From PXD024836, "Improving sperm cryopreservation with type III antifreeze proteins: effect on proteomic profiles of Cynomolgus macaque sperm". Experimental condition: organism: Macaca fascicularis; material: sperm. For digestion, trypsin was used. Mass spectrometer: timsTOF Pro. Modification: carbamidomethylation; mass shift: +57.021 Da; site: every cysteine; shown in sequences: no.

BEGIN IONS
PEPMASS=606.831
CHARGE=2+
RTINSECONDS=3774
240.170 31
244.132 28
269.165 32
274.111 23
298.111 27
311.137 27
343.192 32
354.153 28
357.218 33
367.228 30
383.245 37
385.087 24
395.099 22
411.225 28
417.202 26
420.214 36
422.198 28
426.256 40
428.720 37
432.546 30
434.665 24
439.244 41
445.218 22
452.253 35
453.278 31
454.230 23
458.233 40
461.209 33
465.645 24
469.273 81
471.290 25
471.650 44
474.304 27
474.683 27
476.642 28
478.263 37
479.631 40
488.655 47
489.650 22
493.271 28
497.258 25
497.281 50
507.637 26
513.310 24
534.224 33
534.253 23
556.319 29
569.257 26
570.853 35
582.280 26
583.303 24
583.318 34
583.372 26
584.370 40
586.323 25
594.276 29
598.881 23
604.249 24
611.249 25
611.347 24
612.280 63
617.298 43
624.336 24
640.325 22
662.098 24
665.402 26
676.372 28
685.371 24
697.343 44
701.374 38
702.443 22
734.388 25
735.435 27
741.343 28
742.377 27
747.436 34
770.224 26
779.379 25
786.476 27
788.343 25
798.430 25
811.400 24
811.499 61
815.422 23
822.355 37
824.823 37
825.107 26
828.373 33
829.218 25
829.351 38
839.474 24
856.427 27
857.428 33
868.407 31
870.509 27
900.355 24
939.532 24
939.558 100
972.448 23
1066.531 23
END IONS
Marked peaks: y8 (939.558); b6-NH3 (612.280); y7 (811.499); y5 (584.370); y4-H2O (453.278); b7 (742.377); b8 (856.427); y4 (471.290)
Possible sequences:
* S[Dehydrated]GFQINLNPLK: 40%
* something unlisted: 60%
Precursor neutral mass: 1211.647 Da